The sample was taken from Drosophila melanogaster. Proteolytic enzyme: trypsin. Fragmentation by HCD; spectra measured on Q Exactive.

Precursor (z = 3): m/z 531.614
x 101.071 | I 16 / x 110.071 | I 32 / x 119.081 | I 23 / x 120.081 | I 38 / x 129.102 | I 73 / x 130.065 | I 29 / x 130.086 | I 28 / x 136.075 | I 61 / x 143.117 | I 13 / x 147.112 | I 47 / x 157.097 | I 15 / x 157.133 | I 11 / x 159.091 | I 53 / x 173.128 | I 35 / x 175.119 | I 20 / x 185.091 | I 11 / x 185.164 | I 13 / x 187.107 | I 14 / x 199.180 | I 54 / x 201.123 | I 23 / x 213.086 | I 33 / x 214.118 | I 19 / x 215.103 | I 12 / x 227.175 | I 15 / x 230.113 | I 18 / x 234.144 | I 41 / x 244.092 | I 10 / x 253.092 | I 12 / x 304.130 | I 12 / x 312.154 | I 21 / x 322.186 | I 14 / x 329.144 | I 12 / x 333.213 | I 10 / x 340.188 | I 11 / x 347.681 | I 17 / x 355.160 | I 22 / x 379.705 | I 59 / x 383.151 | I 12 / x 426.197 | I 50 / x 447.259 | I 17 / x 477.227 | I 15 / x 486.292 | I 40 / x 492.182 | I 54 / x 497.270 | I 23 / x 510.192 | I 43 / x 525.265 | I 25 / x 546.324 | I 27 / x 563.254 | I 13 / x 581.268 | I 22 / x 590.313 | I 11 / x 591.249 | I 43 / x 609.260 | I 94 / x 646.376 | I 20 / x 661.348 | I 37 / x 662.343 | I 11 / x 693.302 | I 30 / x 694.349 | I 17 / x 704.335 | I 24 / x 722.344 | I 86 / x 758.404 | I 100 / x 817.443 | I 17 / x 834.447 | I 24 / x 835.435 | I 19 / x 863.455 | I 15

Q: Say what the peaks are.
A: 147.112 (y1), 234.144 (y2), 333.213 (y3), 447.259 (y4), 546.324 (y5), 661.348 (y6), 758.404 (y7), 379.705 (y7(2+)), 510.192 (b5), 609.260 (b6), 722.344 (b7), 835.435 (b8), 129.102 (y1-H2O), 130.086 (y1-NH3), 492.182 (b5-H2O), 591.249 (b6-H2O), 704.335 (b7-H2O), 230.113 (a3), 581.268 (a6), 694.349 (a7), 185.091 (int(PD-CO)), 187.107 (int(VS)), 199.180 (int(II-CO)), 213.086 (int(PD)), 214.118 (int(VN)), 215.103 (int(DV)), 227.175 (int(II)), 253.092 (int(HD)), 312.154 (int(PDV)), 329.144 (int(DVN)), 426.197 (int(PDVN)), 525.265 (int(PDVNV)), 110.071 (immonium H)

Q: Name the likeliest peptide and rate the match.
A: EGAHDVIIPDVNVSK
Confidence: 0.99

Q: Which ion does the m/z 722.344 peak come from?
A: m/z 722.344 is labelled b7, which refers to the first 7 residues (EGAHDVI), charge 1+.

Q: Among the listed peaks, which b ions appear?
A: b5, b6, b7 and b8.

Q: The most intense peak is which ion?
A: That peak, m/z 758.404, is y7: the last 7 residues (PDVNVSK), charge 1+.